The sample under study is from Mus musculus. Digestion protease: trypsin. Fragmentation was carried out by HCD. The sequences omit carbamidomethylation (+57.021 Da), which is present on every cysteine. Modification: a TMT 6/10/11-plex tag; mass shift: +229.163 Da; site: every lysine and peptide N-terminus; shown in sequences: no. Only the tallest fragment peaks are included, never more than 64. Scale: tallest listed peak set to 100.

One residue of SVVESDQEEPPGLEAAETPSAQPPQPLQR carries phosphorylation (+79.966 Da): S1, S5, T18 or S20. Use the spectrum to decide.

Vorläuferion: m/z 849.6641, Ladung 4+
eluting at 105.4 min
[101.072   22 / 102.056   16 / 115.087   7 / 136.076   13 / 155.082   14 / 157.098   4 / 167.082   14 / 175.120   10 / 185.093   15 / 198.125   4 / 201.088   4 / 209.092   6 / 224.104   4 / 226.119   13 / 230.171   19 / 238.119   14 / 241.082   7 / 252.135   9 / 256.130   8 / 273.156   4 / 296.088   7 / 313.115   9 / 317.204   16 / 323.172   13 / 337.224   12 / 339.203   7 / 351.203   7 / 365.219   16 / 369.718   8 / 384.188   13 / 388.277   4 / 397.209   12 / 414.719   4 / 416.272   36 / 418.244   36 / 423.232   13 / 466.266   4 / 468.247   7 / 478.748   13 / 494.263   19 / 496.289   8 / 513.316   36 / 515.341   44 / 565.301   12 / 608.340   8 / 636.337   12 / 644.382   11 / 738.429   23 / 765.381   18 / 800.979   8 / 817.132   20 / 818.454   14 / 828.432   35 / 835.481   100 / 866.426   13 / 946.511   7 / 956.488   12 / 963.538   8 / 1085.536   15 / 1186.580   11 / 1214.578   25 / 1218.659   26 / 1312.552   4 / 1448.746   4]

The modification is on S5: SVVES(+79.97)DQEEPPGLEAAETPSAQPPQPLQR. Supporting ion data: b1 at 317.204, b2 at 416.272 and b3 at 515.341. Fit: S5, not S1. Evidence: b9 at 1312.552 and y13 at 1448.746. Fits S5. Does not fit T18. On the basis of y11 at 1218.659, b9 at 1312.552 and y13 at 1448.746, the site that fits is S5, not S20.

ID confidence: 0.99
Annotated peaks: y1 = 175.120, y4 = 513.316, y6 = 738.429, y6++ = 369.718, y7 = 835.481, y7++ = 418.244, y8 = 963.538, y11 = 1218.659, y13 = 1448.746, b1 = 317.204, b2 = 416.272, b3 = 515.341, b4 = 644.382, b9 = 1312.552, y4-NH3 = 496.289, y7-NH3 = 818.454, y8-NH3 = 946.511, b6-H3PO4 = 828.432, b7-H3PO4 = 956.488, b8-H3PO4 = 1085.536, b9-H3PO4 = 1214.578, a2 = 388.277, PG internal = 155.082, PS-CO internal = 157.098, PS-H2O internal = 167.082, PS internal = 185.093, QP-CO internal = 198.125, EA internal = 201.088, QP internal = 226.119, PSA-H2O internal = 238.119, PPG internal = 252.135, PSA internal = 256.130, QPP internal = 323.172, QPL internal = 339.203, PPGL internal = 365.219, PSAQ internal = 384.188, PGLE internal = 397.209, PGLEA internal = 468.247, PPGLE internal = 494.263, PPGLEA internal = 565.301, imm. Q = 101.072, imm. E = 102.056, whole tag = 230.171